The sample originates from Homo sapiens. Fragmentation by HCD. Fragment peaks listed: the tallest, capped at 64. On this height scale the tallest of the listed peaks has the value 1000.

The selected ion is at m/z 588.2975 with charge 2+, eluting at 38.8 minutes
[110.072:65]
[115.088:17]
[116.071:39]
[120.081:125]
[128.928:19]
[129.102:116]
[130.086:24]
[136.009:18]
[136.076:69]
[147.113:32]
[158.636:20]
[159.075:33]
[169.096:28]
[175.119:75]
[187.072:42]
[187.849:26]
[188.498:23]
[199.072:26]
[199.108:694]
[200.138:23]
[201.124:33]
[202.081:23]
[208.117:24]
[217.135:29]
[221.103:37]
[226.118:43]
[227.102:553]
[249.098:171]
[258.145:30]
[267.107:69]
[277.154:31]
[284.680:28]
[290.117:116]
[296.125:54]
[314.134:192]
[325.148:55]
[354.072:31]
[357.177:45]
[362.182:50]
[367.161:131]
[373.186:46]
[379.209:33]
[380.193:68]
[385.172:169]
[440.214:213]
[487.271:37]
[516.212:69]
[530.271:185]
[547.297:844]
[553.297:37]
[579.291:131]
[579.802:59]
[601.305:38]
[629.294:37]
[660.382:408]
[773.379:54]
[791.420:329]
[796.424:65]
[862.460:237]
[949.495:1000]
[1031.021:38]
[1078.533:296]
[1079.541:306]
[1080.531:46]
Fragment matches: 175.119 y1, 379.209 y3, 547.297 y5, 660.382 y6, 791.420 y7, 862.460 y8, 949.495 y9, 1078.533 y10, 227.102 b2, 314.134 b3, 385.172 b4, 516.212 b5, 629.294 b6, 362.182 y3-NH3, 530.271 y5-NH3, 296.125 b3-H2O, 367.161 b4-H2O, 199.108 a2, 357.177 a4, 601.305 a6, 579.291 precursor-H2O(2+), 159.075 internal SA, 169.096 internal PA, 226.118 internal PAG, 290.117 internal SAM, 373.186 internal PAGF, 120.081 immonium F, 1079.541 y10+i
Interpretation: PESAMLPAGFR (almost certain, 99%)
Modifications: none; Chemical formula: C52H82N14O15S; Calculated monoisotopic mass: 1174.5805 Da; Bonds covered: 8 of 10; Source protein: Tropomodulin-2 (TMOD2, Q9NZR1); Taxon: Homo sapiens; Stretches of unproven order: P7-A8, G9-F10